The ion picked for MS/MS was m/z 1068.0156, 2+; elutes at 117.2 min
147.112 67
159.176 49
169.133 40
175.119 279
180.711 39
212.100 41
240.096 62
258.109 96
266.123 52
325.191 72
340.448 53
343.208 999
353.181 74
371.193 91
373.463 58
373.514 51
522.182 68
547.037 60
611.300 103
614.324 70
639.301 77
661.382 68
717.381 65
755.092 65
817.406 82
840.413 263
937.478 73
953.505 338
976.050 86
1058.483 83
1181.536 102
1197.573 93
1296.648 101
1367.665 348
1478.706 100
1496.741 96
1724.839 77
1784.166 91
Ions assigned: 175.119 is y1+, 343.208 is y3+, 614.324 is y6+, 840.413 is y8+, 953.505 is y9+, 1197.573 is y11+, 1296.648 is y12+, 1367.665 is y13+, 258.109 is b2+, 371.193 is b3+, 639.301 is b5+, 1181.536 is b10+, 1478.706 is y14-NH3+, 240.096 is b2-H2O+, 353.181 is b3-H2O+, 611.300 is a5+, 266.123 is int. HQ
Best hit: EQLMHQAVEDLPEGVDPAR isolated at M+1 [0.90]
Modified residues: none
Formula: C90H144N26O32S
Explained intensity: 70%
Backbone bonds with an ion: 11 of 18
Organism: Homo sapiens

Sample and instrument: The sample analysed here came from Homo sapiens. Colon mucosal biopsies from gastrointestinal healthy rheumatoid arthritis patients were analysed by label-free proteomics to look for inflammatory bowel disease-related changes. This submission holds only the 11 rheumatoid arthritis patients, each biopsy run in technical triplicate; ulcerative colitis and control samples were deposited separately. Recorded for this sample: material: colon mucosa biopsy; clinical group: rheumatoid arthritis, gastrointestinal healthy; method: label-free LC-MS/MS, Q Exactive Plus, positive DDA. Digestion protease: trypsin. The method of fragmentation was HCD.